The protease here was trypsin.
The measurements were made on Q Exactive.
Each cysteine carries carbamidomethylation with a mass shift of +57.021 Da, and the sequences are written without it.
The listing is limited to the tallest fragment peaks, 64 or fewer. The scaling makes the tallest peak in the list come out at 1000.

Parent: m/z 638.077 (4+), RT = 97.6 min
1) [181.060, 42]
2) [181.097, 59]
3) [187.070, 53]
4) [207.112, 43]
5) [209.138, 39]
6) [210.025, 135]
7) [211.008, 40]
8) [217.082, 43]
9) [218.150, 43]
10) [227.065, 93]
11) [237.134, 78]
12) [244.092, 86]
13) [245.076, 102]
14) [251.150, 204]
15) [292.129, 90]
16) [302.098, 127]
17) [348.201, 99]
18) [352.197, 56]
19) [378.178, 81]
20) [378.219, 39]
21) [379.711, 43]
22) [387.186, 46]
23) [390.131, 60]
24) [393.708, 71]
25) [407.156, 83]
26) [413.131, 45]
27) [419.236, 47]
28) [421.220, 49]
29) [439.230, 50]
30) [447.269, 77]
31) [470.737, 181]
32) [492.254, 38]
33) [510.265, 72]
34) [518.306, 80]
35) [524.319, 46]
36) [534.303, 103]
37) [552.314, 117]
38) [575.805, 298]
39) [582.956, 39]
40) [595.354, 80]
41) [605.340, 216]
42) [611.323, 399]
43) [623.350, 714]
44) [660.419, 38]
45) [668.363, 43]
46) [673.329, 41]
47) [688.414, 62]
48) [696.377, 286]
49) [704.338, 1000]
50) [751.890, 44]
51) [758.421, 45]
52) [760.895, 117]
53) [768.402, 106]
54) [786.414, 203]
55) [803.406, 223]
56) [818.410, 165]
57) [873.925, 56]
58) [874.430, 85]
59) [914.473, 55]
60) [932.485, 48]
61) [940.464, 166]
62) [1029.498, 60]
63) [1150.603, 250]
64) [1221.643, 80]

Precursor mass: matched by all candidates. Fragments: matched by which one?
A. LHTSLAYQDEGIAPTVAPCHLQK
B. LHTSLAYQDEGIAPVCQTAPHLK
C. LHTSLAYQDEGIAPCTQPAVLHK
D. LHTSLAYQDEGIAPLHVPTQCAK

(D)
Matching b and y ions: 16 for A, 16 for B, 17 for C and 22 for D.

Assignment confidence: 99%
Interpreted peaks:
187.070 → internal EG
209.138 → internal HV-CO
217.082 → internal DE-CO
218.150 → y2
227.065 → internal DE-H2O
237.134 → internal HV
244.092 → internal QD
245.076 → internal DE
251.150 → b2
292.129 → internal YQ
302.098 → internal DEG
348.201 → internal PLH
352.197 → b3
378.178 → y3
393.708 → b7²⁺
407.156 → internal YQD
419.236 → internal APLH
421.220 → b4-H2O
439.230 → b4
447.269 → internal PLHV
470.737 → y8²⁺
524.319 → a5
534.303 → b5-H2O
552.314 → b5
575.805 → y10²⁺
595.354 → a6
605.340 → b6-H2O
611.323 → y11²⁺
623.350 → b6
696.377 → y13²⁺
704.338 → y6
751.890 → y14-H2O²⁺
758.421 → a7
760.895 → y14²⁺
768.402 → b7-H2O
786.414 → b7
803.406 → y7
818.410 → y15²⁺
873.925 → y16-NH3²⁺
874.430 → y16-NH3²⁺ M+1
914.473 → b8
940.464 → y8
1029.498 → b9
1150.603 → y10
1221.643 → y11